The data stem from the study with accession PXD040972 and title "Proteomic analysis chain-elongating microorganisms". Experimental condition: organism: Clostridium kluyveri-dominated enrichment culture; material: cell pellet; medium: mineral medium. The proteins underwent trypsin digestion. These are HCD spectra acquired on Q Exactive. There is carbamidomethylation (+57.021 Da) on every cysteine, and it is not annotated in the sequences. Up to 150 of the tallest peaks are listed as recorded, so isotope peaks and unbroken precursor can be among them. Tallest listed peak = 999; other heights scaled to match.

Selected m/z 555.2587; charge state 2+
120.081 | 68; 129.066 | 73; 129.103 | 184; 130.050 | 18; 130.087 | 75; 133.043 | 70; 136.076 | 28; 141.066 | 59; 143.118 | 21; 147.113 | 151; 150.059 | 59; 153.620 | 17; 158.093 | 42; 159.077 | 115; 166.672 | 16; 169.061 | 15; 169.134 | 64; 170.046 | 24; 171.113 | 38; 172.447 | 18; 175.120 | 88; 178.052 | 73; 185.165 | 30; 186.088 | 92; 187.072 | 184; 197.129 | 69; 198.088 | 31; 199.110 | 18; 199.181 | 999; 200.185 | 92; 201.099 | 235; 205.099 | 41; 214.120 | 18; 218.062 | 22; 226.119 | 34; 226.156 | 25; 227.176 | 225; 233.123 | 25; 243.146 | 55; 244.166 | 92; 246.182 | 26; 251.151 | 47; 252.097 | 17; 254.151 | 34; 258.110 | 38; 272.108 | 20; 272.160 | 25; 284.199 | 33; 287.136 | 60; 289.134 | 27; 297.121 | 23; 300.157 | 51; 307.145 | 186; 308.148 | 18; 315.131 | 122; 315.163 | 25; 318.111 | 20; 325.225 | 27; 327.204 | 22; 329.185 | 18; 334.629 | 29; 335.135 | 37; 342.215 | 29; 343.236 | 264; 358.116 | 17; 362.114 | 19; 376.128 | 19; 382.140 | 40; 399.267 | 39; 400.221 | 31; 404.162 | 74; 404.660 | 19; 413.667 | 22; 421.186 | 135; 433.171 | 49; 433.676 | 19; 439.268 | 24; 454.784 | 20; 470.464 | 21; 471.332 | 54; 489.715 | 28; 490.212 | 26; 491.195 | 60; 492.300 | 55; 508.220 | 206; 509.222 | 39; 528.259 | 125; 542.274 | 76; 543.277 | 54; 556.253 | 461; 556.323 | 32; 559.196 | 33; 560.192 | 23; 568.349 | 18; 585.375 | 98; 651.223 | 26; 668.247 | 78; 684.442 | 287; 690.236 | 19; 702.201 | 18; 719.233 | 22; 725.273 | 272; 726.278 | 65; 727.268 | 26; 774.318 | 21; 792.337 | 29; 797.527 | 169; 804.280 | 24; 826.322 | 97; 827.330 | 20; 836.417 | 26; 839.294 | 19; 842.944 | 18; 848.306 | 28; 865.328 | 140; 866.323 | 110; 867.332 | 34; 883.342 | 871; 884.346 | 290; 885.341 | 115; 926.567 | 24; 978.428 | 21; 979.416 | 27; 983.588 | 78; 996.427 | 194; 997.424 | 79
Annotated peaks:
147.113: y1
307.145: y2
421.186: y3
508.220: y4
668.247: y5
334.629: y5++
725.273: y6
826.322: y7
413.667: y7++
883.342: y8
996.427: y9
227.176: b2
284.199: b3
129.103: y1-H2O
130.087: y1-NH3
289.134: y2-H2O
404.162: y3-NH3
490.212: y4-H2O
491.195: y4-NH3
651.223: y5-NH3
865.328: y8-H2O
433.171: y8-H2O++
489.715: y9-H2O++
199.181: a2
141.066: internal GT-H2O
143.118: internal LG-CO
159.077: internal GT
171.113: internal LG
218.062: internal GC
254.151: internal LGT-H2O
272.160: internal LGT
329.185: internal LGTG
362.114: internal CSN
376.128: internal GTGC
133.043: imm. C(cam)
200.185: a2 isotope
308.148: y2 isotope
433.676: y8-H2O++ isotope
509.222: y4 isotope
726.278: y6 isotope
827.330: y7 isotope
866.323: y8-H2O isotope
867.332: y8-H2O 2nd isotope
884.346: y8 isotope
997.424: y9 isotope
Rank 1: ILGTGCSNCK (99%)
Mods: only the fixed ones; Elemental formula: C43H76N14O16S2; Theoretical neutral mass: 1108.5005 Da; Mass error: +2.1 ppm; Share of listed intensity explained: 54%; Backbone bonds with an ion: 9 of 9; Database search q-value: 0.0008; Observed mass: 1108.503 Da; Order not fixed by the main ion series: none